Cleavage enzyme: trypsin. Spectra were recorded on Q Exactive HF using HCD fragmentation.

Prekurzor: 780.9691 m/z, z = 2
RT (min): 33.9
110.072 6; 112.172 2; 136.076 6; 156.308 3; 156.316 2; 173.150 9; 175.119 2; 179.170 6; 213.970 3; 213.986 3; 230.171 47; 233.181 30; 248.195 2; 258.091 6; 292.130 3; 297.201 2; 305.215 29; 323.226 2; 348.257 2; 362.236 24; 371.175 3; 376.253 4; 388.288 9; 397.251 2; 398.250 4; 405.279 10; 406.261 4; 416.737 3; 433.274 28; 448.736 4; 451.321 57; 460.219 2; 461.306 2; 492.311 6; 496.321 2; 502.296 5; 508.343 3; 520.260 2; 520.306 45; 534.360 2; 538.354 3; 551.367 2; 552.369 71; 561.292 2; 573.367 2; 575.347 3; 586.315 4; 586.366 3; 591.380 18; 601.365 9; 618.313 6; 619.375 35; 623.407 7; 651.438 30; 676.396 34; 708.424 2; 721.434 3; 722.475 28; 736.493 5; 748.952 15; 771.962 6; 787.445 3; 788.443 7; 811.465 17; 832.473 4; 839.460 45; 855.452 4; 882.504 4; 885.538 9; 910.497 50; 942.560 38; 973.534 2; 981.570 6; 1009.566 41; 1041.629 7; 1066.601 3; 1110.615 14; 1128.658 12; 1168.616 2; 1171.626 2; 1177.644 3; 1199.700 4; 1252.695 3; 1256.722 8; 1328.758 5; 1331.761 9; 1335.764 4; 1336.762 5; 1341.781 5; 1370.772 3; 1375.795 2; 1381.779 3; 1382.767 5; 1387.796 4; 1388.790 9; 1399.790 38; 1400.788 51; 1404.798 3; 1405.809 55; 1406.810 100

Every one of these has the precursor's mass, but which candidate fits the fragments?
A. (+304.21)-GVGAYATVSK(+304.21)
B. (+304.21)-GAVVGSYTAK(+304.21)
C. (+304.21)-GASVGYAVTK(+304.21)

(C)
Matched b and y fragment ions: 6 for A, 7 for B and 18 for C.

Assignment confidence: 99%
Labelled peaks:
136.076: imm(Y)
292.130: int GYA
305.215: cleaved tag
362.236: b1
405.279: a2
433.274: b2
451.321: y1
492.311: a3
502.296: b3-H2O
520.306: b3
534.360: y2-H2O
552.369: y2
591.380: a4
601.365: b4-H2O
619.375: b4
651.438: y3
676.396: b5
722.475: y4
771.962: parent-H2O 2+
811.465: a6
839.460: b6
882.504: a7
885.538: y5
910.497: b7
942.560: y6
981.570: a8
1009.566: b8
1041.629: y7
1110.615: b9
1128.658: y8
1199.700: y9